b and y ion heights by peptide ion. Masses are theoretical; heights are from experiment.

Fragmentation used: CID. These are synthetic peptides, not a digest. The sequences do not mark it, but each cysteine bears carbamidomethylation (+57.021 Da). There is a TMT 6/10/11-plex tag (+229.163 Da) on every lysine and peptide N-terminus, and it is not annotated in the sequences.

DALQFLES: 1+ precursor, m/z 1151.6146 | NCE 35
345.197	6	b1+
416.234	10	b2+
529.318	21	b3+
657.377	52	b4+
804.445	68	b5+
917.529	68	b6+
1046.572	100	b7+

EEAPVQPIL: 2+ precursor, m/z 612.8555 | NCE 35
342.239	48	y3+
470.297	6	y4+
559.292	7	b3+
569.366	2	y5+
666.419	6	y6+
755.414	12	b5+
866.498	1	y8+
883.472	100	b6+

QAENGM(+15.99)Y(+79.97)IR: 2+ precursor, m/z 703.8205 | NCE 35
358.229	1	b1+
429.266	1	b2+
558.308	3	b3+
672.351	100	b4+
735.290	1	y5+
849.332	2	y6+
1049.412	1	y8+
1232.522	2	b8+

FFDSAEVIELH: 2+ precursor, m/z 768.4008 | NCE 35
269.161	17	y2+
377.239	5	b1+
398.203	10	y3+
511.287	9	y4+
524.307	4	b2+
610.356	8	y5+
639.334	57	b3+
726.366	10	b4+
739.398	3	y6+
797.403	15	b5+
810.436	1	y7+
897.468	28	y8+
926.446	95	b6+
1012.495	2	y9+
1025.514	100	b7+
1138.598	40	b8+
1159.563	3	y10+
1267.641	77	b9+
1380.725	70	b10+

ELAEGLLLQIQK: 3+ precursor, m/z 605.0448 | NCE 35
252.671	1	y2++
309.213	4	y3++
373.242	7	y4++
376.276	44	y1+
429.784	8	y5++
472.297	2	b2+
486.326	6	y6++
504.334	100	y2+
543.334	3	b3+
571.379	3	y8++
617.418	25	y3+
672.377	2	b4+
727.961	2	y11++
729.398	3	b5+
745.477	13	y4+
842.482	16	b6+
858.561	3	y5+
955.566	21	b7+
1068.650	8	b8+
1196.709	4	b9+

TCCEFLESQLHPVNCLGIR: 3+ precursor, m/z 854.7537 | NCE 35
331.218	2	b1+
345.224	4	y3+
416.229	1	y7++
458.309	2	y4+
464.755	7	y8++
491.249	5	b2+
533.285	4	y9++
589.827	3	y10++
618.339	4	y5+
651.279	3	b3+
653.856	3	y11++
697.372	7	y12++
732.382	7	y6+
761.893	9	y13++
780.322	19	b4+
817.879	19	b11++
818.435	23	y14++
831.451	10	y7+
866.405	2	b12++
891.970	3	y15++
915.939	3	b13++
927.390	21	b5+
928.503	100	y8+
956.491	3	y16++
972.961	3	b14++
1036.506	4	y17++
1040.474	12	b6+
1052.976	2	b15++
1065.562	25	y9+
1109.518	4	b16++
1116.522	3	y18++
1138.029	4	b17++
1169.517	12	b7+
1178.646	4	y10+
1194.571	11	b18++
1256.549	3	b8+
1384.607	7	b9+
1393.737	1	y12+
1497.692	15	b10+

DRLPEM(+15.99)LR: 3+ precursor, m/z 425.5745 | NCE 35
251.153	100	b2++
331.171	50	y5++
494.260	50	b6++
550.802	100	b7++

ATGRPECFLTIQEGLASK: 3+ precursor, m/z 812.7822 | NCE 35
301.207	5	b1+
308.192	5	b4++
352.729	2	y5++
376.276	51	y1+
402.255	3	b2+
421.240	13	b6++
459.276	1	b3+
463.308	55	y2+
501.255	6	b7++
534.345	61	y3+
574.790	12	b8++
588.345	2	y9++
615.378	8	b4+
631.332	23	b9++
644.887	6	y10++
647.429	23	y4+
681.856	48	b10++
704.450	86	y5+
712.430	7	b5+
718.422	10	y11++
738.398	47	b11++
798.437	34	y12++
802.427	57	b12++
833.493	46	y6+
841.473	5	b6+
866.948	97	b13++
895.459	100	b14++
911.485	4	y14++
952.001	72	b15++
961.552	27	y7+
987.519	64	b16++
989.535	19	y15++
1001.504	18	b7+
1018.046	5	y16++
1031.035	23	b17++
1068.570	14	y17++
1074.636	15	y8+
1148.572	4	b8+
1175.683	8	y9+
1261.656	5	b9+
1288.767	3	y10+
1362.704	8	b10+
1475.788	8	b11+
1595.866	3	y12+
1603.846	2	b12+
1732.889	1	b13+

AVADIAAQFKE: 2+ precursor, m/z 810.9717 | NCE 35
301.207	18	b1+
400.276	20	b2+
471.313	13	b3+
505.318	15	y2+
575.819	5	y8++
586.340	100	b4+
652.387	24	y3+
660.872	2	y10++
699.424	25	b5+
737.445	63	b10++
770.461	43	b6+
780.445	28	y4+
841.498	16	b7+
851.482	28	y5+
922.520	38	y6+
969.557	16	b8+
1035.604	57	y7+
1116.625	9	b9+
1150.631	17	y8+
1221.668	22	y9+
1320.736	11	y10+

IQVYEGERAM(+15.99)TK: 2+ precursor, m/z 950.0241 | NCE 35
376.276	25	y1+
733.445	25	b4+
851.497	25	y5+
862.487	100	b5+
1037.561	50	y7+
1048.551	50	b7+
1329.667	25	y9+

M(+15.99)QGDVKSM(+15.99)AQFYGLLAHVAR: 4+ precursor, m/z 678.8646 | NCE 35
241.645	15	y4++
333.706	15	y6++
345.224	23	y3+
390.248	8	y7++
418.759	15	y8++
482.283	69	y4+
500.290	23	y9++
505.264	8	b2+
553.320	100	y5+
567.323	77	b6++
573.825	15	y10++
610.839	15	b7++
646.359	92	y15+++
666.405	77	y6+
673.372	8	y12++
684.357	15	b8++
717.724	8	y17+++
719.875	23	b9++
776.381	8	b5+
779.489	23	y7+
783.905	92	b10++
790.078	31	b17+++
790.406	23	y14++
823.101	23	b18+++
836.510	69	y8+
846.780	46	b19+++
857.439	77	b11++
938.971	31	b12++
967.481	85	b13++
999.573	23	y9+
1024.023	23	b14++
1116.084	15	b16++
1146.642	15	y10+

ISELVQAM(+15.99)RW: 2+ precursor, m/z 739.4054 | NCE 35
343.254	3	b1+
559.329	4	b3+
637.360	9	b9++
672.413	4	b4+
707.329	100	y5+
771.481	3	b5+
806.398	1	y6+
899.540	2	b6+
919.482	2	y7+
970.577	1	b7+
1117.612	2	b8+
1135.556	4	y9+

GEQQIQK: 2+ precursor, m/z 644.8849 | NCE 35
287.192	12	b1+
373.242	3	y4++
376.276	65	y1+
416.234	58	b2+
501.793	9	y6++
504.334	64	y2+
544.293	100	b3+
617.418	53	y3+
672.351	63	b4+
745.477	32	y4+
785.435	60	b5+
873.536	52	y5+
913.494	61	b6+
1002.578	13	y6+

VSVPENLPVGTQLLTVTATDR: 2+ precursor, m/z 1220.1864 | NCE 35
416.271	29	b2+
462.231	2	y4+
515.339	48	b3+
563.278	8	y5+
662.347	5	y6+
736.409	1	y14++
741.434	13	b5+
763.394	12	y7+
792.951	2	y15++
855.477	31	b6+
876.479	9	y8+
963.021	7	y18++
968.561	52	b7+
989.563	8	y9+
1012.555	1	y19++
1065.614	3	b8+
1117.621	10	y10+
1164.683	13	b9+
1275.690	20	y12+
1322.752	2	b11+
1374.759	3	y13+
1450.810	4	b12+
1471.812	100	y14+
1563.894	4	b13+
1584.896	15	y15+
1676.978	7	b14+
1698.938	13	y16+
1778.026	3	b15+
1827.981	2	y17+
1877.094	3	b16+
1925.034	89	y18+
1978.142	2	b17+